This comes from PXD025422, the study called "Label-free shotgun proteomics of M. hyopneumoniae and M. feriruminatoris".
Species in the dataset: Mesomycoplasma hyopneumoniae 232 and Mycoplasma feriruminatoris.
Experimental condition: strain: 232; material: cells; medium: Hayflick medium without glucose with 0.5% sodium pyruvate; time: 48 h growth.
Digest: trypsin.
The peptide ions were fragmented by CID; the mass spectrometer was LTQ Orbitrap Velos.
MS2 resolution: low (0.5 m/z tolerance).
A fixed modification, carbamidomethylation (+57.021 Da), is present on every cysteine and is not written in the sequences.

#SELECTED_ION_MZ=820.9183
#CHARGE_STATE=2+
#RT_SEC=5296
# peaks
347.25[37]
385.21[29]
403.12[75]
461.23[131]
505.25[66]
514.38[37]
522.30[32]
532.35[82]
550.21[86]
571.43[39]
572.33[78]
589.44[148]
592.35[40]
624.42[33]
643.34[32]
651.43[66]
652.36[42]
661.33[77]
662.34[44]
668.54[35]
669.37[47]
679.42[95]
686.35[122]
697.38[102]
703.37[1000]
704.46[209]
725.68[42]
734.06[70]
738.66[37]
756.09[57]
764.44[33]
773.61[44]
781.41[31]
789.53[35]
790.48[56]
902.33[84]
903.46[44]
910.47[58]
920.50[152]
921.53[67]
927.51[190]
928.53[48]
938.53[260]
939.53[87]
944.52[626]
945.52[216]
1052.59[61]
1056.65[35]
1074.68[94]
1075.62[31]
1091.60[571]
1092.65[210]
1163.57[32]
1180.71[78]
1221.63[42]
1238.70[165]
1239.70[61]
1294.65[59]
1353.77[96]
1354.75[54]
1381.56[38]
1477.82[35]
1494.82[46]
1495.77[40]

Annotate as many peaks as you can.
703.37 -> y6; 944.52 -> y8; 1091.60 -> y9; 938.53 -> b8; 945.52 -> y8 M+1; 1092.65 -> y9 M+1; 704.46 -> y6 M+1; 927.51 -> y8-NH3; 1238.70 -> y10; 920.50 -> b8-H2O; 589.44 -> y5; 461.23 -> y4; 686.35 -> y6-NH3; 697.38 -> b6; 1353.77 -> y11; 679.42 -> b6-H2O; 1074.68 -> y9-NH3; 939.53 -> b8 M+1; 550.21 -> b5; 532.35 -> b5-H2O; 572.33 -> y5-NH3; 1180.71 -> b10; 403.12 -> b4; 734.06 -> y12²⁺; 1239.70 -> y10 M+1; 1052.59 -> b9; 1294.65 -> b11; 910.47 -> a8; 1354.75 -> y11 M+1; 928.53 -> y8-NH3 M+1; 669.37 -> a6; 1494.82 -> b13; 1221.63 -> y10-NH3; 1495.77 -> b13 M+1; 571.43 -> y5-H2O; 1381.56 -> b12; 347.25 -> y3; 1477.82 -> b13-NH3; 522.30 -> a5; 1163.57 -> b10-NH3; 1075.62 -> y9-NH3 M+1; 385.21 -> b4-H2O

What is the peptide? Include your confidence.
SSLDFFQINQNSLK
Estimated probability: 99%

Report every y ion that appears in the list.
y3, y4, y5, y6, y8, y9, y10, y11 and y12.

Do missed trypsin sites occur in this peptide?
No missed sites.

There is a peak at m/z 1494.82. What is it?
Peak at m/z 1494.82, assigned b13: the first 13 residues (SSLDFFQINQNSL), charge 1+.